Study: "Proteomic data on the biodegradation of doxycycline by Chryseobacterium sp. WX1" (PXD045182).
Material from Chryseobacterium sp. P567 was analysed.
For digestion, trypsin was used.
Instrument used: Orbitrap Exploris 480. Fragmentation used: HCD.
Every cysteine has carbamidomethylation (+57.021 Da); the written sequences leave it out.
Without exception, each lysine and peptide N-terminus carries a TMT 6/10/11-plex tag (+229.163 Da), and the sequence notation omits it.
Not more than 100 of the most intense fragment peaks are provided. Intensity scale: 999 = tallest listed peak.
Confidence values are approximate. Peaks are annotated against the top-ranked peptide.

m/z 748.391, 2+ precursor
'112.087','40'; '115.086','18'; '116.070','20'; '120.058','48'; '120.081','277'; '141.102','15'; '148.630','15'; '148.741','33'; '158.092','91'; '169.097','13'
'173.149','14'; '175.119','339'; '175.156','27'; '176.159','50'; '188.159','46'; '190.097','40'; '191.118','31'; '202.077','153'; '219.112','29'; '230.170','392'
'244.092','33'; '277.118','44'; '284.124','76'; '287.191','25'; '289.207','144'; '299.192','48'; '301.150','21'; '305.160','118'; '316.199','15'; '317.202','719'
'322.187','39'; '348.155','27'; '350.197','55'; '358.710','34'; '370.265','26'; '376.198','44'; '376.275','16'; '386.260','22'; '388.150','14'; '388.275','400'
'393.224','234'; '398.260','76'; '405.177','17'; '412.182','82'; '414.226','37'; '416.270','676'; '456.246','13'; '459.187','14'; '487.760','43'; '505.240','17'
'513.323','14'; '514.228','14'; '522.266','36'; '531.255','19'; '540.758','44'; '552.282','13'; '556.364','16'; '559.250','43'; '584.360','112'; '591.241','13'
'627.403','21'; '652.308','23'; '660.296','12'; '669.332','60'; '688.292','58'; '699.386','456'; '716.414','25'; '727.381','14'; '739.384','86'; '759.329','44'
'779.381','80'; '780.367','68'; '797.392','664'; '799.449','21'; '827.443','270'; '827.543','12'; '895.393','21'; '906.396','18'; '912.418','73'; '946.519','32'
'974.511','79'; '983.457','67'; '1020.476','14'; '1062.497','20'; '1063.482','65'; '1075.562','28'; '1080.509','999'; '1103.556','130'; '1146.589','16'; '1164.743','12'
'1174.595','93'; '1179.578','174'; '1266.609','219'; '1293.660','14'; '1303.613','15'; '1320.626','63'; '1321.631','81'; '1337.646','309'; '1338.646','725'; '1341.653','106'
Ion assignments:
| m/z | ion |
|---|---|
| 175.119 | y1 +R |
| 322.187 | y2 +F |
| 393.224 | y3 +A |
| 522.266 | y4 +E |
| 669.332 | y5 +F |
| 797.392 | y6 +Q |
| 912.418 | y7 +D |
| 983.457 | y8 +A |
| 1080.509 | y9 +P |
| 540.758 | y9^2 |
| 1179.578 | y10 +V |
| 317.202 | b1 +S |
| 416.270 | b2 +V |
| 513.323 | b3 +P |
| 584.360 | b4 +A |
| 699.386 | b5 +D |
| 827.443 | b6 +Q |
| 974.511 | b7 +F |
| 1103.556 | b8 +E |
| 1174.595 | b9 +A |
| 158.092 | y1-NH3 |
| 305.160 | y2-NH3 |
| 376.198 | y3-NH3 |
| 505.240 | y4-NH3 |
| 652.308 | y5-NH3 |
| 779.381 | y6-H2O |
| 780.367 | y6-NH3 |
| 895.393 | y7-NH3 |
| 1062.497 | y9-H2O |
| 1063.482 | y9-NH3 |
| 398.260 | b2-H2O |
| 289.207 | a1 |
| 388.275 | a2 |
| 556.364 | a4 |
| 799.449 | a6 |
| 946.519 | a7 |
| 1075.562 | a8 |
| 739.384 | prec-H2O^2 |
| 141.102 | internal PA-CO |
| 169.097 | internal PA |
| 191.118 | internal AF-CO |
| 219.112 | internal AF |
| 244.092 | internal DQ |
| 277.118 | internal FE |
| 284.124 | internal PAD |
| 348.155 | internal FEA |
| 405.177 | internal QFE |
| 412.182 | internal PADQ |
| 559.250 | internal PADQF |
| 688.292 | internal PADQFE |
| 112.087 | imm. R-NH3 |
| 120.081 | imm. F |
| 230.170 | tag ion |
Putative peptide: SVPADQFEAFR, 0.99
Mods: only the fixed ones; Theoretical neutral mass: 1494.7670 Da; Bond coverage: 10 of 10; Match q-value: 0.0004; Protein: tRNA uridine(34) hydroxylase (trhO, A0A411DNT2); Residues: 69-79; Order not shown by the fragments: none